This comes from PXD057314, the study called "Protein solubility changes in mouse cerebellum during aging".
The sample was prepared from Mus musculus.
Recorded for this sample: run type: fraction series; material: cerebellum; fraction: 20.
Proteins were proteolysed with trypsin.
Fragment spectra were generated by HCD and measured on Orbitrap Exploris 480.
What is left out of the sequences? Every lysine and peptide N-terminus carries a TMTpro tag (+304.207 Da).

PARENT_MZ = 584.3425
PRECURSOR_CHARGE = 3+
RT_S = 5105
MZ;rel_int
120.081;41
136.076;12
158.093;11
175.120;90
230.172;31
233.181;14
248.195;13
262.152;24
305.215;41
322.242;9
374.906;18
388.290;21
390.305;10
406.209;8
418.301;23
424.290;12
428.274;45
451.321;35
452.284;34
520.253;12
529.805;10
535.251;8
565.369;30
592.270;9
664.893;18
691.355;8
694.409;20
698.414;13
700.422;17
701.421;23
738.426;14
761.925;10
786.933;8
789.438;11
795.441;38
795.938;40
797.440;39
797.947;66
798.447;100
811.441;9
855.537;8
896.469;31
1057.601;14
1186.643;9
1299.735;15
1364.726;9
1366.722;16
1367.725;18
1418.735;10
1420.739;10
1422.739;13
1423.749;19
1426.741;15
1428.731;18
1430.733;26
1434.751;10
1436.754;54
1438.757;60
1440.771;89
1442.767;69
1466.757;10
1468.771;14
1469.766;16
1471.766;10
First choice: FIESDKFTR (0.99)
Molecular formula: C68[13C]14H129N15[15N]4O22 | Mass error: +8.3 ppm | Share of listed intensity explained: 28% | Bonds covered: 7 of 8 | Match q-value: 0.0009 | Protein: Beta-adrenergic receptor kinase 1 (Grk2, Q99MK8) | Protein's organism: Mus musculus | Observed mass: 1750.006 Da | Residues whose order the peaks leave open: S4-D5
Fragment matches: F immonium 120.081, y1-NH3 158.093, y1 175.120, tag ion 305.215, y3-NH3 406.209, a1 424.290, y4++ 428.274, b1 452.284, b2 565.369, b6++ 664.893, b3 694.409, b7++ 738.426, y4 855.537, b5 896.469, y6 1057.601, y7 1186.643, y8 1299.735